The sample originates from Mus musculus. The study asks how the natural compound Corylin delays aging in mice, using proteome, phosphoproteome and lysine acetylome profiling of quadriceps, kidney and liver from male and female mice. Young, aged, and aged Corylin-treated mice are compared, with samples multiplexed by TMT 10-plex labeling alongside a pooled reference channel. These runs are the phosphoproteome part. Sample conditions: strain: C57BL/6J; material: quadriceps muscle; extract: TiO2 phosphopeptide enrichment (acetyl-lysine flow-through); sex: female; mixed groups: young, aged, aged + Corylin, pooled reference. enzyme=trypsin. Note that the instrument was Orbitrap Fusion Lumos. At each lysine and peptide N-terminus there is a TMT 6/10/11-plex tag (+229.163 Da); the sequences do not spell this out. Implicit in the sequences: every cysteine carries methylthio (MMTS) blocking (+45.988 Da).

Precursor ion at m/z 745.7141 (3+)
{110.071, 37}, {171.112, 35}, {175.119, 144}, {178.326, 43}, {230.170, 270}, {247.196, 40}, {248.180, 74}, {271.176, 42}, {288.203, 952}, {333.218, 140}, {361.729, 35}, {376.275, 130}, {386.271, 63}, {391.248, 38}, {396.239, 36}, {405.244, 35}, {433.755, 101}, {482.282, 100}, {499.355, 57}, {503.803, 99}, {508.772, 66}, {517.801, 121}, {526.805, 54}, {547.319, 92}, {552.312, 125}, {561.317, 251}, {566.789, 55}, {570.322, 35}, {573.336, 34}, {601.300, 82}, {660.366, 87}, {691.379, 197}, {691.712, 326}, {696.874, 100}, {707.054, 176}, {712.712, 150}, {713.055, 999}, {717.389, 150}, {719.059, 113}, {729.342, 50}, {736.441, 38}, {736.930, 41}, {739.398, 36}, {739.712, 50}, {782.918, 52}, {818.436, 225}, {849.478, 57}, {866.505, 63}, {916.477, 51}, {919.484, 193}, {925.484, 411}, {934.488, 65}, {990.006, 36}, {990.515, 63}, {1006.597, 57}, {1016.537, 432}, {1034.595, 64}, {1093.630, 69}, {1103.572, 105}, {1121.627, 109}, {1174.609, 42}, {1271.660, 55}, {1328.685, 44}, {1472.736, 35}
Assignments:
171.112 → internal AV
175.119 → y1
230.170 → tag ion
271.176 → y2-NH3
288.203 → y2
333.218 → b4-H3PO4^2
361.729 → b5-H3PO4^2
386.271 → b1
405.244 → b6-H3PO4^2
433.755 → b7-H3PO4^2
482.282 → b8-H3PO4^2
499.355 → b2
508.772 → y10^2
517.801 → b9-H3PO4^2
561.317 → b10-H3PO4^2
566.789 → b9^2
573.336 → y5
601.300 → b10-H2O^2
660.366 → y6
713.055 → precursor-H3PO4^3
717.389 → y7
739.398 → b14-H3PO4^2
739.712 → precursor-H2O^3
782.918 → b15-H3PO4^2
818.436 → y8
866.505 → b7-H3PO4
919.484 → y9
925.484 → b18-H3PO4^2
1016.537 → y10
1034.595 → b9-H3PO4
1103.572 → y11
1121.627 → b10-H3PO4
1174.609 → y12
1271.660 → y13
1328.685 → y14
1472.736 → y16
Ranking:
  RLPS(ph)GSGPASPTTGSAVDIR [very strong]
Mods: phosphorylation on S4; Chemical formula: C88[13C]4H157N27[15N]O34P; Monoisotopic mass: 2234.1259 Da; Error: -2.4 ppm; Matched intensity: 71%; Bond coverage: 15 of 19; Cleavage: one end was not made by the enzyme; Order taken from the database: P3-S4, G5-S6, A16-D18